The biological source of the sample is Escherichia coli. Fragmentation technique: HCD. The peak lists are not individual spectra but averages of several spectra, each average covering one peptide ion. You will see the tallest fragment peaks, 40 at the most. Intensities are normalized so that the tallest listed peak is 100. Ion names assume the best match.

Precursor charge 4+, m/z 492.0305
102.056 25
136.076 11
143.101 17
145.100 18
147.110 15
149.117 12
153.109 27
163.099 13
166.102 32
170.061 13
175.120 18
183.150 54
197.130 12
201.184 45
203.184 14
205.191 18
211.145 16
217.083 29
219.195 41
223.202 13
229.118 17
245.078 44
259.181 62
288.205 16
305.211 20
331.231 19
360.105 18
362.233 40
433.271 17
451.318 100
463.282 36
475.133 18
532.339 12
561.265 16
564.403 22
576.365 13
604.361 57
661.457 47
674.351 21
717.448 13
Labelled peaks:
m/z 102.056: immonium E
m/z 305.211: tag ion
m/z 331.231: y3(2+)
m/z 360.105: int. DED
m/z 362.233: b1
m/z 451.318: y1
m/z 463.282: a2
m/z 475.133: int. DEDD
m/z 564.403: y2
m/z 576.365: a3
m/z 604.361: b3
m/z 661.457: y3
m/z 717.448: b4
Top candidate: [+304.2054]-GEIIDEDDLPIK[+304.2054]
How sure: 0.99
Not ruled out: n/a
Chemical formula: C73[13C]14H145N19[15N]2O29 | Monoisotopic mass: 1964.0927 Da | Share of listed intensity explained: 41% | Backbone bonds with an ion: 6 of 11 | Species: Escherichia coli | Stretches of unproven order: E2-I3, D5-L9